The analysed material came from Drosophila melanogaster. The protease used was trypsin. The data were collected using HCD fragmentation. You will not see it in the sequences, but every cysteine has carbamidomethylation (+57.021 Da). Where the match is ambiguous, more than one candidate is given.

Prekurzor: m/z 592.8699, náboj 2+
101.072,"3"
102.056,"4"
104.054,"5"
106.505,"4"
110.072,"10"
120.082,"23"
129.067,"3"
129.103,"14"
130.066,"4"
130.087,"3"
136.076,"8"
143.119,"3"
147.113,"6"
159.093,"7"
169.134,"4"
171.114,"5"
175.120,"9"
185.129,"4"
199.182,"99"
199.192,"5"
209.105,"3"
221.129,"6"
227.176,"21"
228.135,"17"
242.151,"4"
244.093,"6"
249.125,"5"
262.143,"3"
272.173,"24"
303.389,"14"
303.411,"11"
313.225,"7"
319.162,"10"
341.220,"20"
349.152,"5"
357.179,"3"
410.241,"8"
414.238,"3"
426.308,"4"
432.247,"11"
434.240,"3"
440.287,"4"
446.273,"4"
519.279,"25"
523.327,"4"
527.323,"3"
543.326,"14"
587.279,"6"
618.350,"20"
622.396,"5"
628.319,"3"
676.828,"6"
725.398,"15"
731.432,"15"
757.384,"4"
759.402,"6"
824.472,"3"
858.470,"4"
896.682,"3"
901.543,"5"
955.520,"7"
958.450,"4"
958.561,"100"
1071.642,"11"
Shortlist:
1) IIGGLIVSIGDK (0.99)
Mods: none
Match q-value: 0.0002
Neutral mass: 1183.725 Da
Residues the ladder does not order: none
What each peak is:
101.072,"3" ?
102.056,"4" ?
104.054,"5" ?
106.505,"4" ?
110.072,"10" ?
120.082,"23" ?
129.067,"3" ?
129.103,"14" y_1-H2O+
130.066,"4" ?
130.087,"3" y_1-NH3+
136.076,"8" ?
143.119,"3" internal-IG-CO
147.113,"6" y_1+
159.093,"7" ?
169.134,"4" ?
171.114,"5" internal-IG
175.120,"9" ?
185.129,"4" ?
199.182,"99" a_2+
199.192,"5" ?
209.105,"3" ?
221.129,"6" ?
227.176,"21" b_2+
228.135,"17" internal-IGG
242.151,"4" ?
244.093,"6" ?
249.125,"5" ?
262.143,"3" y_2+
272.173,"24" ?
303.389,"14" ?
303.411,"11" ?
313.225,"7" a_4+
319.162,"10" y_3+
341.220,"20" b_4+
349.152,"5" ?
357.179,"3" ?
410.241,"8" ?
414.238,"3" y_4-H2O+
426.308,"4" ?
432.247,"11" y_4+
434.240,"3" ?
440.287,"4" ?
446.273,"4" ?
519.279,"25" y_5+
523.327,"4" ?
527.323,"3" y_11-H2O++
543.326,"14" ?
587.279,"6" ?
618.350,"20" y_6+
622.396,"5" ?
628.319,"3" ?
676.828,"6" ?
725.398,"15" ?
731.432,"15" y_7+
757.384,"4" ?
759.402,"6" ?
824.472,"3" ?
858.470,"4" ?
896.682,"3" ?
901.543,"5" y_9+
955.520,"7" ?
958.450,"4" ?
958.561,"100" y_10+
1071.642,"11" y_11+